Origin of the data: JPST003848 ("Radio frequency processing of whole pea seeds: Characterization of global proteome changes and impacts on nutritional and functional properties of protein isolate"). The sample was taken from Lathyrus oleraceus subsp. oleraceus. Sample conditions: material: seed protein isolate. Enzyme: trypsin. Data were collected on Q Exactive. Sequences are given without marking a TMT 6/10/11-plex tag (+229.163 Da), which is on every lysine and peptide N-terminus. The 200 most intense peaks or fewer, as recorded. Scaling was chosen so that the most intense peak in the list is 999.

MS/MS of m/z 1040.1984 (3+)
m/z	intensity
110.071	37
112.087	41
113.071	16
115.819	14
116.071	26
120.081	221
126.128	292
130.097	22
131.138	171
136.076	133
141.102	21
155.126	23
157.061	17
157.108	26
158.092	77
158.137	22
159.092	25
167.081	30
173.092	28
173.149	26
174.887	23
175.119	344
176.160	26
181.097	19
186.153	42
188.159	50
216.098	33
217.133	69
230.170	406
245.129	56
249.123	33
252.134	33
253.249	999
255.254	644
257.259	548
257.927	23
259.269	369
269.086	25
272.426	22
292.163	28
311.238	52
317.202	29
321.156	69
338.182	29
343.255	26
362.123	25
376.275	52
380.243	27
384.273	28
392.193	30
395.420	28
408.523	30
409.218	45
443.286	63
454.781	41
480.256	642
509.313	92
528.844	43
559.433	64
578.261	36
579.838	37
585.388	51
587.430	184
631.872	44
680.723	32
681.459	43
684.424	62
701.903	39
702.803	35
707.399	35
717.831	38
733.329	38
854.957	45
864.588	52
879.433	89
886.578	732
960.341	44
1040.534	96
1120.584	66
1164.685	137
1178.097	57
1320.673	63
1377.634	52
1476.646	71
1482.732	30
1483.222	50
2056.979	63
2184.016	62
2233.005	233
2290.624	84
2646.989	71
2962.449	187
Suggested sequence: KIADMFPFFEGTVFENGIDAAYR, carrying a sodium ion in place of a proton (+21.982 Da) at an undetermined site - 0.90
Observed mass: 3117.573 Da
Ion assignments:
mz,ion
112.087,imm R-NH3
120.081,imm F
126.128,reporter ion
131.138,reporter ion
136.076,imm Y
157.108,y1-H2O+
158.092,y1-NH3+
175.119,y1+
230.170,cleaved tag
321.156,y2-NH3+
338.182,y2+
392.193,y3-NH3+
409.218,y3+
480.256,y4+
509.313,b5++
559.433,a1+
578.261,y5-NH3+
587.430,b1+
717.831,y13++
879.433,y8+
886.578,b4+
1120.584,b15++
1164.685,b6+
1377.634,y12+
2233.005,y19+